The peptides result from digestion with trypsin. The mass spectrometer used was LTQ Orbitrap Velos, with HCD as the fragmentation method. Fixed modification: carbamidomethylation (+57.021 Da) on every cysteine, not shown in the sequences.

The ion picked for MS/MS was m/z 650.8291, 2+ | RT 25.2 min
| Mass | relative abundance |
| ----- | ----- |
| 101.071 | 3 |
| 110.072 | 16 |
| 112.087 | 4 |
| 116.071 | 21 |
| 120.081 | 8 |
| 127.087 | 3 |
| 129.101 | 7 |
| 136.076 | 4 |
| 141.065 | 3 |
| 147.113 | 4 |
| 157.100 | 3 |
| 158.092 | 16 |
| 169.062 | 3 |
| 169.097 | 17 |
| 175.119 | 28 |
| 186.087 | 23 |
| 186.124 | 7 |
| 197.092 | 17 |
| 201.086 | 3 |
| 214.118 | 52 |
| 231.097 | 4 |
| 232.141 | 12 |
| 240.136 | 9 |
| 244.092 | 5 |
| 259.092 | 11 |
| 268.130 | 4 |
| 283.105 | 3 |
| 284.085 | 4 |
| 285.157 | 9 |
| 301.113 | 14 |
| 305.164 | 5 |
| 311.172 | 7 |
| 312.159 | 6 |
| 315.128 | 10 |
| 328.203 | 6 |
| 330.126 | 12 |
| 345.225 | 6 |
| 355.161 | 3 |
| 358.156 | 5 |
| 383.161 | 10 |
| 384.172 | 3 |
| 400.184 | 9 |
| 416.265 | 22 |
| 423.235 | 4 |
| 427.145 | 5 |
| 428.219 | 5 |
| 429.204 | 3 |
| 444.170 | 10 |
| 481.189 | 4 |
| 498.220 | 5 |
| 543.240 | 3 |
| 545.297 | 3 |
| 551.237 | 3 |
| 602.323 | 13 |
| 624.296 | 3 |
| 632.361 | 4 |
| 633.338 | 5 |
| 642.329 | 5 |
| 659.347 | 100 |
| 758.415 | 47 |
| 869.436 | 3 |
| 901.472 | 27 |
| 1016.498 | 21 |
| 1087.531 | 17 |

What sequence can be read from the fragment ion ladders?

For precursor m/z 650.8291 and charge 2+: neutral mass 1299.644 Da.

For the y series, read from the C-terminus and start from water plus a proton (19.018):
y1 175.119: +156.101 = R
y2 232.141: +57.022 = G
y3 345.225: +113.084 = L/I
y4 416.265: +71.040 = A
y5 545.297: +129.032 = E
y6 602.323: +57.026 = G
y7 659.347: +57.024 = G
y8 758.415: +99.068 = V
y9 901.472: +143.057 = E(+14.02)
y10 1016.498: +115.026 = D
y11 1087.531: +71.033 = A
Going from the last y ion to the whole peptide (MH+): 213.12 = perhaps G + R, or N + V (order unknown)

Reading the b ions from the N-terminus, with a proton (1.007) as the start:
b2 214.118: +213.111 = perhaps G + R, or N + V (order unknown)
b3 285.157: +71.039 = A
b4 400.184: +115.027 = D
b5 543.240: +143.056 = E(+14.02)

Result: {213.111}ADE[Methyl]VGGEALGR, incomplete where a mass is shown. Mass does not tell L from I, so L stands for either.

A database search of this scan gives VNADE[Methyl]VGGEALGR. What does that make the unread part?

- VN: calculated 213.111, observed 213.111
Whole peptide: calculated 1299.642 Da, measured 1299.644.

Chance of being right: 90%
Assignments: immonium R-NH3 at 112.09, y1-NH3 at 158.09, y1 at 175.12, internal NA at 186.09, a2 at 186.12, b2-NH3 at 197.09, internal EA at 201.09, b2 at 214.12, internal DE[Methyl]-CO at 231.10, y2 at 232.14, internal GGE at 244.09, internal DE[Methyl] at 259.09, b3-NH3 at 268.13, b3 at 285.16, internal NAD at 301.11, internal GGEA at 315.13, y3-NH3 at 328.20, y3 at 345.23, b4-NH3 at 383.16, b4 at 400.18, y4 at 416.27, internal NADE[Methyl] at 444.17, b5 at 543.24, y5 at 545.30, y6 at 602.32, b6-H2O at 624.30, y7-NH3 at 642.33, y7 at 659.35, y8 at 758.42, y9 at 901.47, y10 at 1016.50, y11 at 1087.53